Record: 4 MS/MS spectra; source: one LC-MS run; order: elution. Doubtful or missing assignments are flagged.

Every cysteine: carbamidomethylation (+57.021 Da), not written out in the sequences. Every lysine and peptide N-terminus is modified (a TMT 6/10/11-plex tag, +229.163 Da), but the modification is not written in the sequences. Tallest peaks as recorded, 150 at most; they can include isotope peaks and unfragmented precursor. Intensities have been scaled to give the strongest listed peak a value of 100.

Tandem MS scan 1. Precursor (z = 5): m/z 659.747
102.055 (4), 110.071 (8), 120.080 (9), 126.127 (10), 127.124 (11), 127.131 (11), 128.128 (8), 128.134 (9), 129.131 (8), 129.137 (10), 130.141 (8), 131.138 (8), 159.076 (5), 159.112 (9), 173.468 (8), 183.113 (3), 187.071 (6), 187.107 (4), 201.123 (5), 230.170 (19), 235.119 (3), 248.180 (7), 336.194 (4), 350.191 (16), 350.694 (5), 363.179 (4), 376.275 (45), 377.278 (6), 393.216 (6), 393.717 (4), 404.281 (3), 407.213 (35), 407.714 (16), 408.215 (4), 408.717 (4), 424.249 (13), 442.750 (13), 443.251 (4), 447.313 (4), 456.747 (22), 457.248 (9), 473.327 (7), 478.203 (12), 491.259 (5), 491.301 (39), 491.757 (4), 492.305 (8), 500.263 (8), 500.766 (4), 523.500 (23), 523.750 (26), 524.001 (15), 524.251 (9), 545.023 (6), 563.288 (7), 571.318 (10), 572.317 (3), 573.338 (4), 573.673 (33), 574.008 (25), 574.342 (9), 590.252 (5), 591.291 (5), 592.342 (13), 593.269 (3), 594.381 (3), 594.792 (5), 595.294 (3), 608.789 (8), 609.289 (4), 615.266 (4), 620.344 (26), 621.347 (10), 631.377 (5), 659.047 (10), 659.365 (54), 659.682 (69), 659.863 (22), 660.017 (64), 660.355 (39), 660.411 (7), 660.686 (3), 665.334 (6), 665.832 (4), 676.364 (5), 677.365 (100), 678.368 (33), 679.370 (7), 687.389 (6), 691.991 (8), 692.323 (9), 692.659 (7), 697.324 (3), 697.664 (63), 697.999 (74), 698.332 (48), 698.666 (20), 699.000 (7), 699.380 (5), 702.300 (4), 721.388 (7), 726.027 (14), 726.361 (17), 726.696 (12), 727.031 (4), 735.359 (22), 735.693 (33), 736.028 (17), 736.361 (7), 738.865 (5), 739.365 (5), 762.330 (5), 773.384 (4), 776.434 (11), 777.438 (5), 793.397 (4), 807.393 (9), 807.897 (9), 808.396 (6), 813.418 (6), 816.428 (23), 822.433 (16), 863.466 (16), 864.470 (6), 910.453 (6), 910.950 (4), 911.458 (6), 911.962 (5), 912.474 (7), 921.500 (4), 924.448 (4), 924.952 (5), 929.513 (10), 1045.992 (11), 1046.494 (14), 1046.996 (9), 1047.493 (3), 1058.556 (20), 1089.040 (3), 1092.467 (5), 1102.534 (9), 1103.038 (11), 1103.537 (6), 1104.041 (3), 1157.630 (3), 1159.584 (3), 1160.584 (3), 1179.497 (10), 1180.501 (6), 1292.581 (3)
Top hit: GHFQNVSGCLFHPHQDLILSVGEDK as its M+2 isotope (confidence 99%)
Modified residues: only the fixed ones
Molecular formula: C141[13C]8H228N38[15N]2O42S
Calculated mass: 3291.6865 Da
Intensity explained: 58%
Residues the ladder does not order: G1-H2, G8-C9, P13-H14, Q15-D16
Interpreted peaks: 102.055 immonium E, 110.071 immonium H, 120.080 immonium F, 126.127 reporter, 127.124 reporter, 127.131 reporter, 128.128 reporter, 128.134 reporter, 129.131 reporter, 129.137 reporter, 130.141 reporter, 131.138 reporter, 159.076 GE-CO internal, 159.112 VS-CO internal, 183.113 LS-H2O internal, 187.071 GE internal, 187.107 VS internal, 201.123 LS internal, 230.170 tag ion, 235.119 HP internal, 350.191 b4²⁺, 350.694 b4²⁺+i, 363.179 PHQ internal, 376.275 y1, 377.278 y1+i, 407.213 b5²⁺, 407.714 b5²⁺+i, 408.215 b5²⁺+2i, 408.717 b5²⁺+3i, 424.249 b2, 456.747 b6²⁺, 457.248 b6²⁺+i, 478.203 PHQD internal, 491.259 b7-H2O²⁺, 491.301 y2, 491.757 b7-H2O²⁺+i, 492.305 y2+i, 500.263 b7²⁺, 500.766 b7²⁺+i, 571.318 b3, 572.317 b3+i, 591.291 PHQDL internal, 608.789 b9²⁺, 609.289 b9²⁺+i, 620.344 y3, 621.347 y3+i, 665.334 b10²⁺, 665.832 b10²⁺+i, 677.365 y4, 678.368 y4+i, 679.370 y4+2i, 697.664 b16³⁺, 697.999 b16³⁺+i, 698.332 b16³⁺+2i, 698.666 b16³⁺+3i, 699.380 b4, 735.359 b17³⁺, 735.693 b17³⁺+i, 736.028 b17³⁺+2i, 736.361 b17³⁺+3i, 738.865 b11²⁺, 739.365 b11²⁺+i, 776.434 y5, 777.438 y5+i, 807.393 b12²⁺, 807.897 b12²⁺+i, 808.396 b12²⁺+2i, 813.418 b5, 863.466 y6, 864.470 y6+i, 924.448 b14²⁺, 924.952 b14²⁺+i, 1045.992 b16²⁺, 1046.494 b16²⁺+i, 1046.996 b16²⁺+2i, 1047.493 b16²⁺+3i, 1102.534 b17²⁺, 1103.038 b17²⁺+i, 1103.537 b17²⁺+2i, 1104.041 b17²⁺+3i

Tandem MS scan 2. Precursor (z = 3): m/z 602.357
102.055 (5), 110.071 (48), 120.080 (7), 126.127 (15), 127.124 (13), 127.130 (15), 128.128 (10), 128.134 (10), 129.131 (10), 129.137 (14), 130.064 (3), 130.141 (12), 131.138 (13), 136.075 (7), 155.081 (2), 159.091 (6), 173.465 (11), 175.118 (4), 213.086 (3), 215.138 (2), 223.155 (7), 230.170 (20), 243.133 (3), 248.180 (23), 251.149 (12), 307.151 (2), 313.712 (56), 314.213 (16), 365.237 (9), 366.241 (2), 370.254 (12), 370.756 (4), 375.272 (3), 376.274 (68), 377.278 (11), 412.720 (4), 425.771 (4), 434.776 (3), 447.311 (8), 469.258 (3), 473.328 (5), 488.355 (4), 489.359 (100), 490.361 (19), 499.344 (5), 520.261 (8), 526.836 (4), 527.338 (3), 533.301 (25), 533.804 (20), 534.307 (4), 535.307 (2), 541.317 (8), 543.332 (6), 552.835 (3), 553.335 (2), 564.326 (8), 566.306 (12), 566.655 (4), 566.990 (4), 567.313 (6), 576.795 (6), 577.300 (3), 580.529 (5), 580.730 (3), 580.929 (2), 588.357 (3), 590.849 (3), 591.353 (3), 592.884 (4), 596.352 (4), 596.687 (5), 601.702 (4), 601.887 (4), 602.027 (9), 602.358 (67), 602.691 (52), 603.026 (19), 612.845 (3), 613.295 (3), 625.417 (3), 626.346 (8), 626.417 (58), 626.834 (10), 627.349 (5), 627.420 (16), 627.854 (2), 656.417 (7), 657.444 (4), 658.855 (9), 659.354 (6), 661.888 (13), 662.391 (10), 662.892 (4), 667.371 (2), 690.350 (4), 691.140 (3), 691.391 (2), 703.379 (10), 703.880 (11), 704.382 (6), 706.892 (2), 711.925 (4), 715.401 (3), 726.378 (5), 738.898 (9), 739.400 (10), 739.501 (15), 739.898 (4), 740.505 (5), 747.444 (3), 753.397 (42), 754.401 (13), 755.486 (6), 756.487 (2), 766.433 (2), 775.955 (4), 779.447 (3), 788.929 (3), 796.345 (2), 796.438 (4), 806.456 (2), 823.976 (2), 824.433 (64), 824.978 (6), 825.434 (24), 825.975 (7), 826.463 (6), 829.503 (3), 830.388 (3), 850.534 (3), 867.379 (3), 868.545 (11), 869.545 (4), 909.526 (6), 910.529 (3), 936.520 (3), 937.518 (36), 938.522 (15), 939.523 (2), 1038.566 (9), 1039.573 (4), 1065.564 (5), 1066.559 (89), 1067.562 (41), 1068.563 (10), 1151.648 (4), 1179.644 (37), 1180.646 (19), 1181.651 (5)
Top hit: Q[Ammonia-loss]ISPDAIEIHLK (confidence 70%)
Interpreted peaks: 102.055 immonium E, 110.071 immonium H, 126.127 reporter, 127.124 reporter, 127.130 reporter, 128.128 reporter, 128.134 reporter, 129.131 reporter, 129.137 reporter, 130.141 reporter, 131.138 reporter, 213.086 PD internal, 215.138 IE-CO internal, 223.155 IH-CO internal, 230.170 tag ion, 243.133 IE internal, 251.149 IH internal, 313.712 y3²⁺, 314.213 y3²⁺+i, 370.254 y4²⁺, 370.756 y4²⁺+i, 376.274 y1, 377.278 y1+i, 425.771 y5-H2O²⁺, 434.776 y5²⁺, 489.359 y2, 490.361 y2+i, 526.836 y7²⁺, 527.338 y7²⁺+i, 541.317 b3, 596.352 precursor-H2O³⁺, 596.687 precursor-H2O³⁺+i, 602.358 precursor³⁺, 602.691 precursor³⁺+i, 603.026 precursor³⁺+2i, 626.417 y3, 627.420 y3+i, 658.855 b10²⁺, 659.354 b10²⁺+i, 715.401 b11²⁺, 739.501 y4, 740.505 y4+i, 753.397 b5, 754.401 b5+i, 796.438 a6, 824.433 b6, 825.434 b6+i, 850.534 y5-H2O, 868.545 y5, 869.545 y5+i, 909.526 a7, 910.529 a7+i, 937.518 b7, 938.522 b7+i, 939.523 b7+2i, 1038.566 a8, 1039.573 a8+i, 1066.559 b8, 1067.562 b8+i, 1068.563 b8+2i, 1151.648 a9, 1179.644 b9, 1180.646 b9+i, 1181.651 b9+2i

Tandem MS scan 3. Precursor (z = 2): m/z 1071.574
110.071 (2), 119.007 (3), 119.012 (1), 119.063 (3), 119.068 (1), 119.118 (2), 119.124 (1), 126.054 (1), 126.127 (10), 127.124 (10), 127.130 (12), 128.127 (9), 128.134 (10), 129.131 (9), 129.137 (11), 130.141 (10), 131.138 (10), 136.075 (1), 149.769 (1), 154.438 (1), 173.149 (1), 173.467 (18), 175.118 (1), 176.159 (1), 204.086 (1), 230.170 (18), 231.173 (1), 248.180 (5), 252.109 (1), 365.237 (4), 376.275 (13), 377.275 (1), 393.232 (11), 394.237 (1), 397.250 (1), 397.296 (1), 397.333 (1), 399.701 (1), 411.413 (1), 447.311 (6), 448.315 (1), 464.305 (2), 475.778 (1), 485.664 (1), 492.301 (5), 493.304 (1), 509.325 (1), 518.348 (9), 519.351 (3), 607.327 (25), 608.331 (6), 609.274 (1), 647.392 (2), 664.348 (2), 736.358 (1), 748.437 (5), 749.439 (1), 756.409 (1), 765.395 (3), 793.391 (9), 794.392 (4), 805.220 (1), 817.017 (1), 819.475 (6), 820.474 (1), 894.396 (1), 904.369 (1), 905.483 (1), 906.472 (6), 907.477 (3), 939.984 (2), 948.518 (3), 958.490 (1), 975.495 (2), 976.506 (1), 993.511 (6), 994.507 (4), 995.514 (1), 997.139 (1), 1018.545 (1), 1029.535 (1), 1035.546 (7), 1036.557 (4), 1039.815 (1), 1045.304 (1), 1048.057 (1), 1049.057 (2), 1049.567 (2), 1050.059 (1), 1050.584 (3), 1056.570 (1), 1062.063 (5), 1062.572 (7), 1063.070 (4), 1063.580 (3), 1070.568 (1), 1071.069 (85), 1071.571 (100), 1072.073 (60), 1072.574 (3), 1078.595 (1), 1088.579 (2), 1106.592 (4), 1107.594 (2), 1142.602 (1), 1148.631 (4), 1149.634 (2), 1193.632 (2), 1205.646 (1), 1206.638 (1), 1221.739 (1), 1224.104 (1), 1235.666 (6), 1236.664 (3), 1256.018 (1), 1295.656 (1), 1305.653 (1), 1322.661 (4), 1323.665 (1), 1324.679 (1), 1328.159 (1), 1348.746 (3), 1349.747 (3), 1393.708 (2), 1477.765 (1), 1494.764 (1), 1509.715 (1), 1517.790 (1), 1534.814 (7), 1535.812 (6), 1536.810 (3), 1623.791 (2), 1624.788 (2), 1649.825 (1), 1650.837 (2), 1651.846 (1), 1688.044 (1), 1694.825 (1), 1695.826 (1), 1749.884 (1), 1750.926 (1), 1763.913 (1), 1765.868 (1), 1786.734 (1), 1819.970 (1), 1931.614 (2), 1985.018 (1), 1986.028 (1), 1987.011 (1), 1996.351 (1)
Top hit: YVN[Deamidated]GELSLSEATEAAK as its M+1 isotope (confidence 90%)
Modified residues: deamidation on N3
Molecular formula: C88[13C]8H155N19[15N]2O33
Calculated mass: 2140.1305 Da
Intensity explained: 85%
Residues the ladder does not order: none
Interpreted peaks: 126.127 reporter, 127.124 reporter, 127.130 reporter, 128.127 reporter, 128.134 reporter, 129.131 reporter, 129.137 reporter, 130.141 reporter, 131.138 reporter, 136.075 immonium Y, 230.170 tag ion, 231.173 tag ion+i, 365.237 a1, 376.275 y1, 377.275 y1+i, 393.232 b1, 394.237 b1+i, 447.311 y2, 448.315 y2+i, 464.305 a2, 492.301 b2, 493.304 b2+i, 518.348 y3, 519.351 y3+i, 607.327 b3, 608.331 b3+i, 647.392 y4, 664.348 b4, 748.437 y5, 749.439 y5+i, 765.395 a5, 793.391 b5, 794.392 b5+i, 819.475 y6, 820.474 y6+i, 906.472 b6, 907.477 b6+i, 948.518 y7, 975.495 b7-H2O, 976.506 b7-H2O+i, 993.511 b7, 994.507 b7+i, 995.514 b7+2i, 1035.546 y8, 1036.557 y8+i, 1062.063 precursor-H2O²⁺, 1062.572 precursor-H2O²⁺+i, 1063.070 precursor-H2O²⁺+2i, 1063.580 precursor-H2O²⁺+3i, 1071.069 precursor²⁺, 1071.571 precursor²⁺+i, 1072.073 precursor²⁺+2i, 1072.574 precursor²⁺+3i, 1078.595 a8, 1088.579 b8-H2O, 1106.592 b8, 1107.594 b8+i, 1148.631 y9, 1149.634 y9+i, 1193.632 b9, 1235.666 y10, 1236.664 y10+i, 1322.661 b10, 1323.665 b10+i, 1324.679 b10+2i, 1348.746 y11, 1349.747 y11+i, 1393.708 b11, 1517.790 y13-NH3, 1534.814 y13, 1535.812 y13+i, 1536.810 y13+2i, 1623.791 b13, 1624.788 b13+i, 1649.825 y14, 1650.837 y14+i, 1651.846 y14+2i, 1694.825 b14, 1695.826 b14+i, 1765.868 b15

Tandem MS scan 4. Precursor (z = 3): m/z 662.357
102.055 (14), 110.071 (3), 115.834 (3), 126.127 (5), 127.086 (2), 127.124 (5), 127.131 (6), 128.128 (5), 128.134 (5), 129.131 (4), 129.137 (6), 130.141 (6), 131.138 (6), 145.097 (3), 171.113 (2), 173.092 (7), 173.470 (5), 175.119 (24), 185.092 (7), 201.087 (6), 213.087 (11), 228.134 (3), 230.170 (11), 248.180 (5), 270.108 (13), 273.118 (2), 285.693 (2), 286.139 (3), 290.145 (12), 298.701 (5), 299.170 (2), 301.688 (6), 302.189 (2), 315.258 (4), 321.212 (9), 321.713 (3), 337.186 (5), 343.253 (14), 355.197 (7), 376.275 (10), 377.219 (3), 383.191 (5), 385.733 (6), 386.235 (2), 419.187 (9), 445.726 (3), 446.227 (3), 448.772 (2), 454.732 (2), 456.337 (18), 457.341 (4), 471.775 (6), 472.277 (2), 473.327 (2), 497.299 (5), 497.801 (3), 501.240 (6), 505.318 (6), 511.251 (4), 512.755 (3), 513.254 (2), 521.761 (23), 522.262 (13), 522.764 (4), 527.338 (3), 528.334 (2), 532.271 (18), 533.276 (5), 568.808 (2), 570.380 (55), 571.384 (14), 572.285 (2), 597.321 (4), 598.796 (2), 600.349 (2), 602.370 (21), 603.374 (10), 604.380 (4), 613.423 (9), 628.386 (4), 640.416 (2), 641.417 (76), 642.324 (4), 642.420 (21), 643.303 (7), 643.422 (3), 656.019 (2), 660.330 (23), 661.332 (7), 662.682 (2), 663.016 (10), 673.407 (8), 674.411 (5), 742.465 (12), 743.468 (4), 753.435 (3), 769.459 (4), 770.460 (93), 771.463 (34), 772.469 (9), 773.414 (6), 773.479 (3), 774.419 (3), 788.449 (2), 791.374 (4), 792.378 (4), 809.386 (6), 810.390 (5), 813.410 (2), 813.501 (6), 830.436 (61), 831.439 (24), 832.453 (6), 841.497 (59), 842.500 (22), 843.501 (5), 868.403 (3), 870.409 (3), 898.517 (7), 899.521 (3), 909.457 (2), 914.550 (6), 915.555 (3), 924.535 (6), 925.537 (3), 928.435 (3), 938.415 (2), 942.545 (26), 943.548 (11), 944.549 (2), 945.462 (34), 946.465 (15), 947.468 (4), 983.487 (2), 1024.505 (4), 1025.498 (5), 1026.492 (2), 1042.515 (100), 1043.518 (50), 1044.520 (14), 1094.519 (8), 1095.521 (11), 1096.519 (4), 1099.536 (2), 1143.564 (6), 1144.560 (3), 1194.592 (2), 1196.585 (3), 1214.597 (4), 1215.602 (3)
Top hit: LLNAEATPDGLQLEDR as its M+1 isotope (confidence 99%)
Modified residues: only the fixed ones
Molecular formula: C82[13C]4H143N22[15N]O30
Calculated mass: 1983.0476 Da
Intensity explained: 80%
Residues the ladder does not order: none
Interpreted peaks: 102.055 immonium E, 126.127 reporter, 127.124 reporter, 127.131 reporter, 128.128 reporter, 128.134 reporter, 129.131 reporter, 129.137 reporter, 130.141 reporter, 131.138 reporter, 145.097 AT-CO internal, 171.113 GL internal, 173.092 AT internal, 175.119 y1, 185.092 PD-CO internal, 201.087 AE internal, 213.087 PD internal, 228.134 LN internal, 230.170 tag ion, 270.108 PDG internal, 273.118 y2-NH3, 286.139 DGL internal, 290.145 y2, 299.170 LNA internal, 315.258 a1, 343.253 b1, 383.191 PDGL internal, 419.187 y3, 456.337 b2, 457.341 b2+i, 511.251 PDGLQ internal, 512.755 y9-H2O²⁺, 513.254 y9-H2O²⁺+i, 521.761 y9²⁺, 522.262 y9²⁺+i, 522.764 y9²⁺+2i, 532.271 y4, 533.276 y4+i, 570.380 b3, 571.384 b3+i, 572.285 y10²⁺, 598.796 y11-H2O²⁺, 613.423 a4, 641.417 b4, 642.324 y5-H2O, 642.420 b4+i, 643.303 y5-NH3, 643.422 b4+2i, 656.019 precursor-H2O³⁺, 660.330 y5, 661.332 y5+i, 742.465 a5, 743.468 a5+i, 753.435 b5-NH3, 770.460 b5, 771.463 b5+i, 772.469 b5+2i, 773.414 y6, 773.479 b5+3i, 774.419 y6+i, 813.410 y7-NH3, 813.501 a6, 830.436 y7, 831.439 y7+i, 841.497 b6, 842.500 b6+i, 843.501 b6+2i, 914.550 a7, 915.555 a7+i, 924.535 b7-H2O, 925.537 b7-H2O+i, 928.435 y8-NH3, 942.545 b7, 943.548 b7+i, 944.549 b7+2i, 945.462 y8, 946.465 y8+i, 947.468 y8+2i, 1024.505 y9-H2O, 1042.515 y9, 1043.518 y9+i, 1044.520 y9+2i, 1143.564 y10, 1144.560 y10+i, 1196.585 y11-H2O, 1214.597 y11, 1215.602 y11+i

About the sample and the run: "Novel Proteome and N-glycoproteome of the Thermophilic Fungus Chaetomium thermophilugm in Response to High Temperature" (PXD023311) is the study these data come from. Species of origin: Thermochaetoides thermophila. The sample: strain: CGMCC 3.17990; material: mycelium; medium: CCM medium; time: 3 days growth; temperature: 30, 50 and 55 °C mixed in one TMT set; fraction: 6. Peptides were produced with trypsin as the protease. Instrument: Q Exactive Plus, HCD.